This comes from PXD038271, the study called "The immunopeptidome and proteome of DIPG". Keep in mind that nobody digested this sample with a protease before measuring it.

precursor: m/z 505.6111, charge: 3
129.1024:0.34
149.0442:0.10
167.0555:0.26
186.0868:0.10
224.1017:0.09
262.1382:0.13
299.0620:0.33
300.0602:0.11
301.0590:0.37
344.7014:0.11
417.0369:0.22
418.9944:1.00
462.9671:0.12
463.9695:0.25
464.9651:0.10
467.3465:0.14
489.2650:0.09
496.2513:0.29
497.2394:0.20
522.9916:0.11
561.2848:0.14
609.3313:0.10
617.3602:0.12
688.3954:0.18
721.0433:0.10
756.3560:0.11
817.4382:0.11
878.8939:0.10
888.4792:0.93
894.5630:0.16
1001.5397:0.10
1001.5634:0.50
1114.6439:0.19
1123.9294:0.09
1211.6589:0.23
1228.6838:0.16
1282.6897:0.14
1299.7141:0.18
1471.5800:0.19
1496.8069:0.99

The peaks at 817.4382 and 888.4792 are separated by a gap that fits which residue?
The spacing comes out at 71.0410. That corresponds to alanine (A), residue mass 71.0371.

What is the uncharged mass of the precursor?
Mass (neutral) 1513.811 Da, computed as (m/z − 1.00728) × 3.

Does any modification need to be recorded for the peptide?
No reportable modification.

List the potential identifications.
QSANLLAEAKKLND
Reliability: secure, 99%

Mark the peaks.
344.7014: y6^2, 489.2650: y4, 496.2513: b5-H2O, 609.3313: b6-H2O, 617.3602: y5, 688.3954: y6, 817.4382: y7, 888.4792: y8, 1001.5634: y9, 1114.6439: y10, 1211.6589: y11-NH3, 1228.6838: y11, 1282.6897: y12-NH3, 1299.7141: y12

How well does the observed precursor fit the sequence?
Error in ppm: +1.0 (calculated m/z 505.6106).

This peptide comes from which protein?
Immunoglobulin G-binding protein A (spa, P38507, Staphylococcus aureus), residues 251 to 264.

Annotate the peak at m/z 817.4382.
mz=817.4382; ion=y7; description=the last 7 residues (EAKKLND), charge 1+

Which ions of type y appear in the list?
y4, y5, y6, y7, y8, y9, y10, y11 and y12.